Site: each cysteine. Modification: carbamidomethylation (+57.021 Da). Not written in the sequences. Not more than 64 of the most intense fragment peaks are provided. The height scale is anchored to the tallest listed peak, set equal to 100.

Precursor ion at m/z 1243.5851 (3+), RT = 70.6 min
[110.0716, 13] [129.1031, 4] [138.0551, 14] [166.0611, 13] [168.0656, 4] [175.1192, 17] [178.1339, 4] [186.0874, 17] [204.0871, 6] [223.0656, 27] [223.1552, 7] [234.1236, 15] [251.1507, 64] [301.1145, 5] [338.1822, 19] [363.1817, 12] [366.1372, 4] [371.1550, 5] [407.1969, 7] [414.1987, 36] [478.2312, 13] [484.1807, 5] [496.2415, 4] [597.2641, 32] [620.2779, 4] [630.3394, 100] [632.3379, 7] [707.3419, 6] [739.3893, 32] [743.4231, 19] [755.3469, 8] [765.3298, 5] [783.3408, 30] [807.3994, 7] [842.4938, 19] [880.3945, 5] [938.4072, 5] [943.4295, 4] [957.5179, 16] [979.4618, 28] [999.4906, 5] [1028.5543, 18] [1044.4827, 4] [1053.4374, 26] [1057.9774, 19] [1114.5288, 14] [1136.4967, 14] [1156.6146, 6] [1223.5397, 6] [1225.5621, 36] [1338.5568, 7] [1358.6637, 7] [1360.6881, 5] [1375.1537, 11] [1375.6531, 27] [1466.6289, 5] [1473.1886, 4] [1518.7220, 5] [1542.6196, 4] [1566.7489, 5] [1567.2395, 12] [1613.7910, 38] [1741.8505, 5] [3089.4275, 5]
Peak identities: immonium H at 110.0716 | y1 at 175.1192 | a2 at 223.1552 | b2 at 251.1507 | b3 at 338.1822 | y3 at 363.1817 | internal PSAD at 371.1550 | internal QADV at 414.1987 | b6 at 597.2641 | internal PQAHAD at 620.2779 | y6 at 630.3394 | y7 at 743.4231 | a7 at 755.3469 | b7-H2O at 765.3298 | b7 at 783.3408 | y16++ at 807.3994 | y8 at 842.4938 | b8 at 880.3945 | b18++ at 943.4295 | y9 at 957.5179 | b9 at 979.4618 | y10 at 1028.5543 | b21++ at 1057.9774 | y11 at 1156.6146 | y13 at 1358.6637 | y28++ at 1375.1537 | y28++ M+1 at 1375.6531 | y30++ at 1473.1886 | y16 at 1613.7910 | y18 at 1741.8505
Sequence: LHSSGDWPVPQAHADTGETGAPSADSQADVIPAVMGR selected as M+1
Probability correct: 90%
Elemental formula: C158H243N47O56S
Monoisotopic mass: 3726.7333 Da
Share of listed intensity explained: 63%
Protein match: Molybdenum cofactor sulfurase (MOCOS, Q96EN8)
Protein positions: 490-526
Protein's organism: Homo sapiens
Precursor neutral mass: 3727.733 Da (M+1 peak)
Residues the ladder does not order: L1-H2, S4-D6, P10-E18, G20-A21, P22-A24, D25-S26, P32-V34, M35-G36

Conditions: Sample organism: Homo sapiens. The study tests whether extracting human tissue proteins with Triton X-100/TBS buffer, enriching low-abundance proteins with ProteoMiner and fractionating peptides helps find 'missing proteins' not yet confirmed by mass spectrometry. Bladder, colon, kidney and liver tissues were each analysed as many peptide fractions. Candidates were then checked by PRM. Recorded for this sample: material: bladder tissue; method: LC-MS/MS, Q Exactive HF. Cleaved with trypsin. The experiment used HCD for fragmentation.